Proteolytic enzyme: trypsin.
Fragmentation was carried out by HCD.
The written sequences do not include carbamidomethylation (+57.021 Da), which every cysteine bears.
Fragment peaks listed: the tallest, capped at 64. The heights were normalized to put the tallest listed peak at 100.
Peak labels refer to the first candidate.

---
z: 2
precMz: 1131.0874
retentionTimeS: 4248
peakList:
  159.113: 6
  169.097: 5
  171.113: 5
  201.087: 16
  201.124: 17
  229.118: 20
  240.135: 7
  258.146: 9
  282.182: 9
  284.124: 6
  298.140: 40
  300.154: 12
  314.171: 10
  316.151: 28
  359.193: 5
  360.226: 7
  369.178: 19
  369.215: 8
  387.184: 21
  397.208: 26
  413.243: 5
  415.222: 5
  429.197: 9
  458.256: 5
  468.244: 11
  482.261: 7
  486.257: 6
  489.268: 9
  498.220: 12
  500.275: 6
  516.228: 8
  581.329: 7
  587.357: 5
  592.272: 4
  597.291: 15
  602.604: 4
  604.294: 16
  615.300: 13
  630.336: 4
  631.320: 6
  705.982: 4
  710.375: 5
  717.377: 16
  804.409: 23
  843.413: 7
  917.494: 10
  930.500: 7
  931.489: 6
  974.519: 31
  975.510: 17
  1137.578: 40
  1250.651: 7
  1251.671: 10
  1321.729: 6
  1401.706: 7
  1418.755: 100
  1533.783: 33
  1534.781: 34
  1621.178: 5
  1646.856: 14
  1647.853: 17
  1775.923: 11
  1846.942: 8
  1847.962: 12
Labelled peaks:
360.226 y3 +NVK
489.268 y4 +E
604.294 y5 +D
717.377 y6 +L
804.409 y7 +S
917.494 y8 +L
974.519 y9 +G
1137.578 y10 +Y
1250.651 y11 +I
1418.755 y13 +PA
1533.783 y14 +D
1646.856 y15 +L
1775.923 y16 +E
1846.942 y17 +A
229.118 b2 +VE
316.151 b3 +S
415.222 b4 +V
486.257 b5 +A
615.300 b6 +E
843.413 b8 +LD
298.140 b3-H2O
397.208 b4-H2O
468.244 b5-H2O
597.291 b6-H2O
710.375 b7-H2O
201.124 a2
169.097 internal-PA
171.113 internal-VA
201.087 internal-AE
240.135 internal-SVA-H2O
258.146 internal-SVA
282.182 internal-PAI
284.124 internal-DPA
300.154 internal-VAE
314.171 internal-AEL
413.243 internal-VAEL
429.197 internal-AELD
1534.781 y14 13C
1647.853 y15 13C
Top hit: VESVAELDPAIYGLSLDENVK
Probability: 99%
Chemical formula: C100H161N23O36
Intensity explained: 77%
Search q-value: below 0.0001
Order not shown by the fragments: V1-E2, P9-A10, N19-K21